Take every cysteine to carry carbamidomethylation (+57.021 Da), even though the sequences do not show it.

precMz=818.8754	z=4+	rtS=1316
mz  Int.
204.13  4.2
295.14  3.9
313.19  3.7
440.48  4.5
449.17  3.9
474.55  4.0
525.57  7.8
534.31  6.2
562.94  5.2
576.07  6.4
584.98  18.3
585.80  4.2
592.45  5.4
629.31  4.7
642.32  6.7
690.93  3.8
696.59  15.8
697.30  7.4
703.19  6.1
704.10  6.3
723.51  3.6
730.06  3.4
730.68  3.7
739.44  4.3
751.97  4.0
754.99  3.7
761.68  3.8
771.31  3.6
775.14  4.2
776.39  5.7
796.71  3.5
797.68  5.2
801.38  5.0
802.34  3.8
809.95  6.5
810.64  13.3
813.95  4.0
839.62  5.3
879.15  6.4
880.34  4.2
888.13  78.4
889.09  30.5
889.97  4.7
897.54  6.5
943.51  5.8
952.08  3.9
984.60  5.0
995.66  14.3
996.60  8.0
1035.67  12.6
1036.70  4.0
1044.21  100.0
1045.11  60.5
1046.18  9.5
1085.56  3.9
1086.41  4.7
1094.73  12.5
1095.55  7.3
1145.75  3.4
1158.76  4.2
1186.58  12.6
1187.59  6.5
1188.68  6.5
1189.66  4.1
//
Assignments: y19 2+ = 1044.21, y16 2+ = 888.13, b11-H2O 2+ = 584.98, y19 3+ = 696.59, y18 2+ = 995.66, b11 = 1186.58, y20 2+ = 1094.73, b5 = 642.32, b8 = 897.54, b11 13C = 1187.59, y22 2+ = 1188.68, y6 = 776.39, b9 = 984.60, b6 = 739.44, y17 2+ = 952.08, b10 = 1085.56
Ranking:
- DQQRNPGTSTTPSQPNSAGVQDTEMGPCRR: 90%
PTMs: only the fixed ones; Calculated monoisotopic mass: 3271.4694 Da; Source protein: Insulin-like growth factor-binding protein 6 (IGFBP6, P24592); Protein positions: 136-165; Protein's organism: Homo sapiens; Neutral mass: 3271.472 Da

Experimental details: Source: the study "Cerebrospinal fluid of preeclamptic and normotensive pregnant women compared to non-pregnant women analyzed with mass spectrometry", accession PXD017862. The sample originates from Homo sapiens. Sample details: material: cerebrospinal fluid. Protein digestion was performed with trypsin. The instrument was Orbitrap Fusion Lumos, and the fragmentation method was HCD. Low-resolution MS/MS; allow 0.5 m/z on fragment masses.